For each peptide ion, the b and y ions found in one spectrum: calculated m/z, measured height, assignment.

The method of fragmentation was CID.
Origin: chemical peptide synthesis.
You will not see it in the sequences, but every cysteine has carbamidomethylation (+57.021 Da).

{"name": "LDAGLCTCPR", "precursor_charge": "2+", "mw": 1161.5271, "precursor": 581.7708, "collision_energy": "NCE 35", "mz_values": [175.119,229.118,272.172,300.155,347.144,357.177,403.686,432.197,432.202,467.715,470.261,525.229,533.250,630.292,693.281,731.339,806.365,863.386,891.370,934.423,988.423,1049.450], "intensity_values": [1.7,11.4,19.0,6.4,2.6,16.1,5.0,22.7,22.7,66.9,26.0,7.4,31.8,13.0,100.0,8.3,14.1,30.8,11.0,19.9,2.1,2.8], "annotation": ["y1+","b2+","y2+","b3+","y5++","b4+","y6++","y7++","y3+","y8++","b5+","y9++","y4+","b6+","y5+","b7+","y6+","y7+","b8+","y8+","b9+","y9+"]}

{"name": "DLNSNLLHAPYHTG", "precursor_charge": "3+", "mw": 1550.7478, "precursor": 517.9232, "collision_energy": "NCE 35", "mz_values": [177.087,229.118,239.108,287.635,314.146,323.153,343.161,391.683,430.193,448.225,454.235,477.209,489.754,504.767,538.280,544.236,561.788,574.262,605.304,645.299,657.320,662.326,688.341,770.404,782.358,895.442,907.463,978.500], "intensity_values": [0.3,14.5,0.5,0.4,0.5,0.4,3.1,4.7,2.4,7.6,2.1,1.3,7.7,4.5,0.3,0.8,4.8,3.5,34.3,3.0,1.0,100.0,1.2,0.4,0.4,0.2,0.2,0.1], "annotation": ["y2+","b2+","y4++","y5++","y3+","y6++","b3+","y7++","b4+","y8++","b8++","y4+","b9++","y9++","b10++","b5+","y10++","y5+","y11++","y6+","b6+","y12++","b12++","b7+","y7+","y8+","b8+","b9+"]}

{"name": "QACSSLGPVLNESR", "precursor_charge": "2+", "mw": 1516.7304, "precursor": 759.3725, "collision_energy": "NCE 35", "mz_values": [262.151,360.134,391.194,407.725,436.235,447.166,505.237,534.198,536.293,579.809,618.321,647.282,659.825,695.343,704.303,801.356,814.442,871.463,900.424,984.547,1013.508,1071.579,1127.551,1158.611,1256.594,1318.642,1343.626,1389.679], "intensity_values": [5.5,6.0,3.9,0.2,0.2,2.1,28.2,2.6,1.2,1.2,23.0,13.1,4.8,3.3,12.2,1.0,41.4,100.0,5.2,21.0,7.3,7.6,2.8,10.1,3.4,6.2,1.1,0.6], "annotation": ["y2+","b3+","y3+","y7++","y8++","b4+","y4+","b5+","y10++","y11++","y5+","b6+","y12++","y13++","b7+","b8+","y7+","y8+","b9+","y9+","b10+","y10+","b11+","y11+","b12+","y12+","b13+","y13+"]}

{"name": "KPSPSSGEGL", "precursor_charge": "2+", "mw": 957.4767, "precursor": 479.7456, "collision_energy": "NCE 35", "mz_values": [189.123,226.155,249.140,313.187,318.166,375.187,385.688,410.240,414.198,462.219,497.272,549.251,584.304,641.325,646.304,733.336,770.368,827.389,830.389], "intensity_values": [40.6,33.7,0.1,18.6,2.0,6.4,2.5,1.5,24.3,38.9,15.2,1.9,18.1,12.5,26.3,31.7,100.0,48.6,0.9], "annotation": ["y2+","b2+","b5++","b3+","y3+","y4+","b8++","b4+","b9++","y5+","b5+","y6+","b6+","b7+","y7+","y8+","b8+","b9+","y9+"]}

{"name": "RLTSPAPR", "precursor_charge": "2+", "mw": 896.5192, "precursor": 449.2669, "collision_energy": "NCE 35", "mz_values": [175.119,220.634,264.150,270.192,272.172,313.685,343.209,362.211,371.216,371.240,440.262,458.272,527.294,555.325,626.362,628.341,723.415,741.425], "intensity_values": [13.0,0.9,1.7,2.2,6.8,1.6,1.9,3.5,4.8,4.8,100.0,7.2,11.7,10.2,38.4,13.9,10.6,17.2], "annotation": ["y1+","y4++","y5++","b2+","y2+","b6++","y3+","b7++","y7++","b3+","y4+","b4+","y5+","b5+","b6+","y6+","b7+","y7+"]}

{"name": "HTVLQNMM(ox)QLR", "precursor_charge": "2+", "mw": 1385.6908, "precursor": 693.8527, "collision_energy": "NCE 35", "mz_values": [239.114,288.203,290.166,338.182,347.188,416.262,451.266,486.225,525.265,550.255,563.297,574.799,579.325,606.797,625.323,808.380,824.408,936.439,971.444,1049.523,1099.502,1148.591,1212.586,1249.639], "intensity_values": [35.9,6.1,0.6,11.5,2.0,12.6,17.4,3.8,15.9,2.2,17.1,3.3,22.2,4.0,11.5,52.1,10.1,64.2,6.2,72.7,5.8,100.0,16.3,29.6], "annotation": ["b2+","y2+","b5++","b3+","b6++","y3+","b4+","b8++","y8++","b9++","y4+","y9++","b5+","b10++","y10++","y6+","b7+","y7+","b8+","y8+","b9+","y9+","b10+","y10+"]}

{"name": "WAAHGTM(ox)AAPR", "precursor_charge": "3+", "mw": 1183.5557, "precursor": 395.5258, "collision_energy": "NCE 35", "mz_values": [136.589,172.108,175.119,207.627,233.614,258.124,262.124,272.172,281.144,312.648,329.161,331.668,343.209,360.179,386.166,414.246,421.684,428.708,457.203,464.227,466.220,499.745,523.241,561.281,624.289,662.329,719.350,771.324,842.361,856.409,913.398], "intensity_values": [0.5,1.3,5.7,1.8,0.2,10.8,1.0,42.8,14.9,3.0,1.8,4.7,20.5,12.7,30.0,48.2,6.4,6.4,5.4,70.3,3.5,100.0,1.0,8.3,2.4,0.6,2.1,0.3,0.4,0.2,0.1], "annotation": ["y2++","y3++","y1+","y4++","b4++","b2+","b5++","y2+","y5++","b6++","b3+","y6++","y3+","y7++","b7++","y4+","b8++","y8++","b9++","y9++","b4+","y10++","b5+","y5+","b6+","y6+","y7+","b7+","b8+","y8+","b9+"]}

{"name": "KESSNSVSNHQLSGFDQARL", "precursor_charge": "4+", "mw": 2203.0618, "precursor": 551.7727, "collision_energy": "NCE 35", "mz_values": [173.092,180.124,244.153,258.145,288.203,301.666,317.146,345.177,357.500,359.240,366.680,375.201,400.186,403.711,410.196,432.209,437.881,447.227,466.892,467.217,487.299,524.602,546.252,553.613,567.799,573.264,599.776,602.326,620.638,633.284,636.328,639.629,649.649,656.318,691.663,692.663,699.834,728.345,732.352,736.866,749.394,786.400,801.879,806.416,819.384,859.392,893.448,923.422,930.453,933.427,1006.532,1038.491,1134.590,1385.692], "intensity_values": [0.8,0.4,7.4,0.8,8.1,18.1,3.2,2.7,9.5,29.7,14.0,11.7,3.0,11.9,3.2,2.9,15.3,11.9,10.7,13.6,33.9,8.1,1.3,0.3,13.4,19.2,15.8,38.0,2.6,14.6,7.0,21.4,15.2,49.2,69.3,52.5,41.5,100.0,7.2,59.5,6.9,4.4,51.5,8.0,1.4,15.6,2.9,1.6,0.4,0.5,0.1,0.1,0.1,0.1], "annotation": ["b3++","y3++","y4++","b2+","y2+","y5++","b6++","b3+","b10+++","y3+","b7++","y6++","b11+++","y7++","b8++","b4+","b12+++","y8++","b13+++","b9++","y4+","y14+++","b5+","y15+++","y10++","b16+++","b11++","y5+","y17+++","b6+","y11++","b18+++","y18+++","b12++","b19+++","y19+++","b13++","b14++","b7+","y13++","y6+","y14++","b15++","y7+","b8+","b16++","y8+","b17++","y17++","b9+","y9+","y19++","y10+","y12+"]}